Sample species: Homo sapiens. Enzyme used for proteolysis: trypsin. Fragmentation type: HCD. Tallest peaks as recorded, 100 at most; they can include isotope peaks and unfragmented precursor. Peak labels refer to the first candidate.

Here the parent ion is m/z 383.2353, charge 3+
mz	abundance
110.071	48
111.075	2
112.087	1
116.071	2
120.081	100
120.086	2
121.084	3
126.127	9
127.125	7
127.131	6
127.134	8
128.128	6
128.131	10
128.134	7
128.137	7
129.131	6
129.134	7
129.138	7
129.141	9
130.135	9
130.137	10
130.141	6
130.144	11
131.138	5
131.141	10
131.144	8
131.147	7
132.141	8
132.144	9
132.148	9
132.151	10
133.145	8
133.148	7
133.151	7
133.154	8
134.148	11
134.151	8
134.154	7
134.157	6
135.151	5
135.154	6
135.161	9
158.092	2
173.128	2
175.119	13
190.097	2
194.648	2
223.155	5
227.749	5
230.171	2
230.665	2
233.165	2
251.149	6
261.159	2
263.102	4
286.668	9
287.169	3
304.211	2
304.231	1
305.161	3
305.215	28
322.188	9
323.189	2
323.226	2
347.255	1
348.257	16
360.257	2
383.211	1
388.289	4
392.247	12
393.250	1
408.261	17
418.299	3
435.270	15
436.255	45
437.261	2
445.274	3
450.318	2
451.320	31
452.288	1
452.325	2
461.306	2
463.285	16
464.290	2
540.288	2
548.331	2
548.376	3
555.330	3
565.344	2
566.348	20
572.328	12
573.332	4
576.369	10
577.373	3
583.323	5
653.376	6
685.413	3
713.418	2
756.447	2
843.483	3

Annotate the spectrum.
y1 +R = 175.119; y2 +F = 322.188; y3 +L = 435.270; y4 +H = 572.328; y4^2 = 286.668; y5 +L = 685.413; y6 +A = 756.447; b1 +[+304.2071]-S = 392.247; b2 +A = 463.285; b3 +L = 576.369; b4 +H = 713.418; y1-NH3 = 158.092; y2-NH3 = 305.161; b2-H2O = 445.274; a3 = 548.376; internal-LH-CO = 223.155; internal-LF-CO = 233.165; internal-LH = 251.149; internal-LF = 261.159; imm. H = 110.071; imm. R-NH3 = 112.087; imm. F = 120.081; cleaved tag = 305.215; tag reporter = 126.127; tag reporter = 127.125; tag reporter = 127.131; tag reporter = 127.134; tag reporter = 128.128; tag reporter = 128.131; tag reporter = 128.134; tag reporter = 128.137; tag reporter = 129.131; tag reporter = 129.134; tag reporter = 129.138; tag reporter = 129.141; tag reporter = 130.135; tag reporter = 130.137; tag reporter = 130.141; tag reporter = 130.144; tag reporter = 131.138; tag reporter = 131.141; tag reporter = 131.144; tag reporter = 131.147; tag reporter = 132.141; tag reporter = 132.144; tag reporter = 132.148; tag reporter = 132.151; tag reporter = 133.145; tag reporter = 133.148; tag reporter = 133.151; tag reporter = 133.154; tag reporter = 134.148; tag reporter = 134.151; tag reporter = 134.154; tag reporter = 134.157; tag reporter = 135.151; tag reporter = 135.154; tag reporter = 135.161; imm. H+i = 111.075; imm. F+i = 121.084; y4^2+i = 287.169; y2+i = 323.189; b1+i = 393.250; b2+i = 464.290; y4+i = 573.332; b3+i = 577.373

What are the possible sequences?
1) [+304.2071]-SALHLFR	0.99

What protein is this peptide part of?
Brefeldin A-inhibited guanine nucleotide-exchange protein 3 (ARFGEF3, Q5TH69), residues 1178 to 1184.

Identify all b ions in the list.
b1, b2, b3 and b4.

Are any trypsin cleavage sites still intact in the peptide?
No.

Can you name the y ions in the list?
y1, y2, y3, y4, y5 and y6.